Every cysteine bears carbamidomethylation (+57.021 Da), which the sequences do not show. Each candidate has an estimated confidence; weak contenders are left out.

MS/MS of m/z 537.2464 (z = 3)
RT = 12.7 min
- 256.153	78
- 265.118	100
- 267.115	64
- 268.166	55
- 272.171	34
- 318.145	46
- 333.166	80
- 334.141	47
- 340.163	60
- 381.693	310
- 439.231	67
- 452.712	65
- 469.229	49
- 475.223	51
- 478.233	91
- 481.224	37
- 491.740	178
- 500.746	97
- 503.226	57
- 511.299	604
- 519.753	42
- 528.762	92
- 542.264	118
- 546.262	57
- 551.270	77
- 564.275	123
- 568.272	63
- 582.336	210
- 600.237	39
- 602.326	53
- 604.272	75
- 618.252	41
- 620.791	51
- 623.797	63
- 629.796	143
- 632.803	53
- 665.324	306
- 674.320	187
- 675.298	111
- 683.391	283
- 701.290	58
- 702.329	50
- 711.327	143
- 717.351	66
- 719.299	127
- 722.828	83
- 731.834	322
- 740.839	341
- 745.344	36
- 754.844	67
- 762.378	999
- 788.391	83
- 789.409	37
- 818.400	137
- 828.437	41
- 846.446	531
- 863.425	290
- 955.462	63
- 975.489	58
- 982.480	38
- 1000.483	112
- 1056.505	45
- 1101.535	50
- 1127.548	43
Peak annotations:
* 602.326 = y5+
* 717.351 = y6+
* 818.400 = y7+
* 955.462 = y8+
* 478.233 = y8++
* 1056.505 = y9+
* 528.762 = y9++
* 1127.548 = y10+
* 564.275 = y10++
* 629.796 = y11++
* 711.327 = y12++
* 754.844 = y13++
* 469.229 = y8-H2O++
* 519.753 = y9-H2O++
* 620.791 = y11-H2O++
* 702.329 = y12-H2O++
* 334.141 = b3-H2O+
Best hit: TSYMATHTDAQLDR [firm]
PTMs: none
Formula: C66H104N20O25S
Theoretical neutral mass: 1608.7202 Da
Error: -1.8 ppm
Intensity explained: 16%
Backbone bonds with an ion: 9 of 13
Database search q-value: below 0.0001
Precursor neutral mass: 1608.717 Da
Order not shown by the fragments: A10-R14
Another precursor seems to contribute: MDTYTHTPPEYTR (3+), giving y3+ 439.231, y4+ 568.272, y5+ 665.324, y6+ 762.378, y7+ 863.425, y8+ 1000.483, y9+ 1101.535

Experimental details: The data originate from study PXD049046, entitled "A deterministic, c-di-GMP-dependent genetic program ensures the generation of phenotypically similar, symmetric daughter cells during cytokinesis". The sample material stems from Myxococcus xanthus. Sample conditions: material: cells; treatment: biotin 100 µM and cephalexin 35 µg/ml; time: 4 h; medium: 1% CTT liquid medium; extract: streptavidin enrichment of biotinylated proteins, on-bead tryptic digest. Proteins were proteolysed with trypsin. Instrument: Orbitrap Exploris 480; fragmentation: HCD.